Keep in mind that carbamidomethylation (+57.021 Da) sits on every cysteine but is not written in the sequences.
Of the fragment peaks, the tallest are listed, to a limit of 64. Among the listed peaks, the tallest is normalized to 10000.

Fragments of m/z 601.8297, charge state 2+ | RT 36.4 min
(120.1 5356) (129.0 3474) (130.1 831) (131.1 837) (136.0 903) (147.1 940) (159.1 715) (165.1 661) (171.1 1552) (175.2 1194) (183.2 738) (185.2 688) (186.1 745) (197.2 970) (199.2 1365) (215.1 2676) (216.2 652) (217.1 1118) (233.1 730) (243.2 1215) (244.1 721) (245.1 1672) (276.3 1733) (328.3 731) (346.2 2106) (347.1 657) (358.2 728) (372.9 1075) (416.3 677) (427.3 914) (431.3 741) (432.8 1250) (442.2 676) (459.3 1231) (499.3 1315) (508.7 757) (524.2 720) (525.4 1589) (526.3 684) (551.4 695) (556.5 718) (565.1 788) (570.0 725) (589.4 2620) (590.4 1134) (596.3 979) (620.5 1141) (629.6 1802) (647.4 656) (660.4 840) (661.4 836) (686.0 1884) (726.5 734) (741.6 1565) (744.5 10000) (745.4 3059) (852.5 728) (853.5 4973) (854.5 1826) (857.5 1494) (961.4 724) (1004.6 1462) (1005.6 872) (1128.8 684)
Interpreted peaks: 175.2 (y1+ +R) | 647.4 (y6+) | 744.5 (y7+ +P) | 372.9 (y7++) | 857.5 (y8+ +L) | 1004.6 (y9+ +F) | 551.4 (y10++ +P) | 199.2 (b2+ +TP) | 346.2 (b3+ +F) | 556.5 (b5+ +LP) | 328.3 (b3-H2O+) | 171.1 (a2+) | 431.3 (a4+) | 459.3 (y4+ or b4+) | 120.1 (Imm-F) | 745.4 (y7+ M+1) | 1005.6 (y9+ M+1)
Candidate: TPFLPSTGVQR
Reliability: secure
Runners-up: none close
Mods: none
Molecular formula: C54H87N15O16
Precursor error: -0.6 ppm
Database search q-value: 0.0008
Source protein: Glutamate carboxypeptidase 2 (A0A913XF47)
Location: 257-267
Precursor neutral mass: 1201.645 Da
Residues the ladder does not order: S6-Q10

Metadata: Biological source: Exaiptasia diaphana. Experimental condition: material: host tissue fraction (symbionts removed). Digestion was done with trypsin. Peptides were fragmented with HCD and the spectra were recorded on Orbitrap Fusion Lumos. Fragment tolerance: 0.5 m/z.